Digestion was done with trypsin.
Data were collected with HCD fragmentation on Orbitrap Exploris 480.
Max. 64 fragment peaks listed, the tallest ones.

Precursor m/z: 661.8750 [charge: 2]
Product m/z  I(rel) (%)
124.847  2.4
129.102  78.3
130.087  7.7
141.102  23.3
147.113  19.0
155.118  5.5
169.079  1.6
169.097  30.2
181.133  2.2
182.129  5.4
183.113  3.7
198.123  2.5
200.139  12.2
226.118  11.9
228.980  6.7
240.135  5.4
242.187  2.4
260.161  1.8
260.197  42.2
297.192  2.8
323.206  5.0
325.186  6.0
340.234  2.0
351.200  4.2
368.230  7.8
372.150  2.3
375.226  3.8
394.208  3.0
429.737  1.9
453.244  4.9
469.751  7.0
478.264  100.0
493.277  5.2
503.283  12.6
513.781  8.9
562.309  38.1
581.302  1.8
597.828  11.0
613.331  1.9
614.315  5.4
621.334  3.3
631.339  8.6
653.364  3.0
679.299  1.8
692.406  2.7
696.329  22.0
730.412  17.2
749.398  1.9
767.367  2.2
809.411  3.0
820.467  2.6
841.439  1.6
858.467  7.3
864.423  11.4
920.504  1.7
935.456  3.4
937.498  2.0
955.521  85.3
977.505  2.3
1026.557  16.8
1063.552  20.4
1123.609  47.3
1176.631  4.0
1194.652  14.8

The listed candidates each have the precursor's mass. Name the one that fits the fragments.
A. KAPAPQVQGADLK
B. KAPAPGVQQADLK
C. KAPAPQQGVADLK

Chosen: A (KAPAPQVQGADLK). Matched b and y ions stand at 23 for A, 18 for B and 19 for C.

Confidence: high
Labelled peaks:
129.102,y1-H2O
130.087,y1-NH3
141.102,int. AP-CO
147.113,y1
169.097,int. AP
182.129,b2-H2O
183.113,b2-NH3
198.123,int. PQ-CO
200.139,b2
226.118,int. PQ
240.135,int. APA
242.187,y2-H2O
260.197,y2
297.192,b3
325.186,int. PQV
340.234,a4
351.200,b4-NH3
368.230,b4
372.150,int. QGAD
375.226,y3
394.208,int. PAPQ
429.737,y8++
453.244,int. PQVQ
469.751,y9-NH3++
478.264,y9++
493.277,int. PAPQV
503.283,y5
513.781,y10++
562.309,y11++
581.302,int. PQVQGA
597.828,y12++
613.331,y6-H2O
614.315,y6-NH3
621.334,int. PAPQVQ
631.339,y6
653.364,precursor-NH3++
692.406,b7
730.412,y7
820.467,b8
841.439,y8-NH3
858.467,y8
955.521,y9
1026.557,y10
1063.552,b11
1123.609,y11
1176.631,b12
1194.652,y12